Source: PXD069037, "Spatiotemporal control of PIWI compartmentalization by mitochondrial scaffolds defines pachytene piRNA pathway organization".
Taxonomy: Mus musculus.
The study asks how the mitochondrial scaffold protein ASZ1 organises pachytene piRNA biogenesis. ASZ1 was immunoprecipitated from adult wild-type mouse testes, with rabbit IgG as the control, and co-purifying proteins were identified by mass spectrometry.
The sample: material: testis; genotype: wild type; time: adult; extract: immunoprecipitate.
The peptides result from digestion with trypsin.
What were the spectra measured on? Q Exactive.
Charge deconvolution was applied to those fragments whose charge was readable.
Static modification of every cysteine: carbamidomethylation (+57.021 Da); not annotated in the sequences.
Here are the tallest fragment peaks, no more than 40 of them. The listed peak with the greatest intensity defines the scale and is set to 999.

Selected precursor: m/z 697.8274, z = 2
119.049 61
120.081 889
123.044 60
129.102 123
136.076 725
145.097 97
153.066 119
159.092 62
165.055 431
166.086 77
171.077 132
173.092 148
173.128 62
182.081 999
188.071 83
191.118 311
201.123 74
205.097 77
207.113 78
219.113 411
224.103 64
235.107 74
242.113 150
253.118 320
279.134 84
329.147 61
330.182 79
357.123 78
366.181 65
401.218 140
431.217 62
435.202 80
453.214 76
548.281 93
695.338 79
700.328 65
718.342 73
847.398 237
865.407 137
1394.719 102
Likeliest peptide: FAFSLETSASTAY
Posterior probability: 0.99
Lower-ranked matches: none found
Modified residues: none; Chemical formula: C64H91N13O22; Theoretical neutral mass: 1393.6402 Da; Mass error: +0.1 ppm; Share of listed intensity explained: 65%; Bonds covered: 6 of 12; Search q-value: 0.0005; Observed mass: 1393.640 Da; Termini: one end was not made by the enzyme
Annotation: imm(F) 120.081, imm(Y) 136.076, internal TA-28 145.097, internal TA 173.092, internal SL-28 173.128, y1 182.081, a2 191.118, internal SL 201.123, b2 219.113, y2-18 235.107, y2 253.118, b3 366.181, internal SLET 431.217, b4-18 435.202, b4 453.214, b6 695.338, b8-18 865.407